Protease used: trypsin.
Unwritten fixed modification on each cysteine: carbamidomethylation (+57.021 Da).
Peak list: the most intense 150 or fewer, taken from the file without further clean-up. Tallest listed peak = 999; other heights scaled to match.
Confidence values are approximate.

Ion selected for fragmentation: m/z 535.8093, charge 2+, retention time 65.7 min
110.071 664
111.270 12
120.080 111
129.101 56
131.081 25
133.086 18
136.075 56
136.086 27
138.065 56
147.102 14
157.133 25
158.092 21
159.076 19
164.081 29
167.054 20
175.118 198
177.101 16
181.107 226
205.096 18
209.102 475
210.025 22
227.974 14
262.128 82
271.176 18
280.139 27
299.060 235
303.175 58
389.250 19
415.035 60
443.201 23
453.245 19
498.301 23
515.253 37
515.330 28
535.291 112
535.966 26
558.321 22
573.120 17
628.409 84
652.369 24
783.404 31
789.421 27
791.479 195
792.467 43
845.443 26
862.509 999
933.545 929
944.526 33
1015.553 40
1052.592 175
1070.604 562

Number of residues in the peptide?
9 residues.

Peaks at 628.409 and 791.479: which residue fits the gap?
Delta = 163.070; match: tyrosine (Y) (residue mass 163.063).

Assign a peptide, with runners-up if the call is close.
* HAAYLNLLR [0.99]

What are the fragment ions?
- y1, 175.118
- y4, 515.330
- y5, 628.409
- y6, 791.479
- y7, 862.509
- y8, 933.545
- b2, 209.102
- b3, 280.139
- b4, 443.201
- b7, 783.404
- y1-NH3, 158.092
- y2-NH3, 271.176
- y4-NH3, 498.301
- b3-H2O, 262.128
- a2, 181.107
- precursor, 1070.604
- Imm-H, 110.071
- Imm-Y, 136.075

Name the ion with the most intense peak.
m/z 862.509 represents y7, namely the last 7 residues (AYLNLLR), charge 1+.